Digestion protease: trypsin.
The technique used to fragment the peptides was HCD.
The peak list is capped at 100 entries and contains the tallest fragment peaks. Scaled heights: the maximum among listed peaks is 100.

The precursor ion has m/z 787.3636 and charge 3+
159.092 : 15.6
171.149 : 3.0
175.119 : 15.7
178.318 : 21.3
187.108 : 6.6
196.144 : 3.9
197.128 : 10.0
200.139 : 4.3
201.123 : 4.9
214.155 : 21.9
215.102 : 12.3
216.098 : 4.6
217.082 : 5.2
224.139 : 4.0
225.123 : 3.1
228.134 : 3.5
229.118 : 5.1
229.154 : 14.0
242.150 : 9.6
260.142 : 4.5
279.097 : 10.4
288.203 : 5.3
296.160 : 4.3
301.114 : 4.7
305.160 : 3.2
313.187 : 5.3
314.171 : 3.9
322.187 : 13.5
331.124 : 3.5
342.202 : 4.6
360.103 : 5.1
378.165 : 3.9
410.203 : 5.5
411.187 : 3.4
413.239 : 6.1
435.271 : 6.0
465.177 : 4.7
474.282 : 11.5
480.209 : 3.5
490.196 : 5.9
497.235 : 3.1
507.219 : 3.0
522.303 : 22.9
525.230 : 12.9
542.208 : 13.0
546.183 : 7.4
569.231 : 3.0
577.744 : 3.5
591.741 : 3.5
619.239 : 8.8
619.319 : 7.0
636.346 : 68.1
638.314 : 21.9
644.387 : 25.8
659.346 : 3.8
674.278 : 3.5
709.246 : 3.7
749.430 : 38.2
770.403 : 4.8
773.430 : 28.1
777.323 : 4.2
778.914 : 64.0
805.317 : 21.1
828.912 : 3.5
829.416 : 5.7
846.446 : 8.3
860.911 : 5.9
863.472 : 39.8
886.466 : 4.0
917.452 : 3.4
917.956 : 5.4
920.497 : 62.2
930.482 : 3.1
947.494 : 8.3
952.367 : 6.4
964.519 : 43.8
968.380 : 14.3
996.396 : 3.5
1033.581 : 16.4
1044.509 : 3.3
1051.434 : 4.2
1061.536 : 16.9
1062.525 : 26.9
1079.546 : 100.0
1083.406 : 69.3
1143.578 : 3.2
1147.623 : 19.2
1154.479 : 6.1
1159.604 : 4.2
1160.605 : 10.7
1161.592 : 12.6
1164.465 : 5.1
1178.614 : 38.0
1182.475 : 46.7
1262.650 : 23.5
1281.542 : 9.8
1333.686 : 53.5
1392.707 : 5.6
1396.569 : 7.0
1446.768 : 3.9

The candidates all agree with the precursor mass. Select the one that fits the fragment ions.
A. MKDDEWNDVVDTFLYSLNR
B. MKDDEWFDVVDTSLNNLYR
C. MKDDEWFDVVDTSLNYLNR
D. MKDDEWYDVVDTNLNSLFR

D
How many b and y ions does each candidate match? 6 for A, 5 for B, 5 for C and 22 for D.

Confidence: fairly confident, 90%
Ions assigned: 159.092: W immonium; 175.119: y1; 187.108: int. DV-CO; 200.139: int. NL-CO; 201.123: int. SL; 215.102: int. DV; 216.098: int. TN; 217.082: int. DT; 228.134: int. NL; 260.142: b2; 279.097: int. YD; 301.114: b5-H2O^2; 305.160: y2-NH3; 314.171: int. DVV; 322.187: y2; 331.124: int. DTN; 360.103: int. DDE; 378.165: int. YDV; 435.271: y3; 465.177: int. WYD; 490.196: b4; 522.303: y4; 542.208: b8^2; 546.183: int. DDEW; 591.741: b9^2; 619.239: b5; 619.319: y5-NH3; 636.346: y5; 749.430: y6; 777.323: a6; 805.317: b6; 846.446: y7-NH3; 863.472: y7; 947.494: y8-NH3; 964.519: y8; 968.380: b7; 1061.536: y9-H2O; 1062.525: y9-NH3; 1079.546: y9; 1083.406: b8; 1154.479: a9; 1160.605: y10-H2O; 1161.592: y10-NH3; 1164.465: b9-H2O; 1178.614: y10; 1182.475: b9; 1281.542: b10; 1392.707: y12; 1396.569: b11
Apparently also in the isolation window: QLADNLFEGLWLR [z=2] - 242.150: b2; 288.203: y2; 313.187: b3; 474.282: y3; 644.387: y5; 773.430: y6; 920.497: y7; 1033.581: y8; 1147.623: y9; 1262.650: y10; 1333.686: y11; 1446.768: y12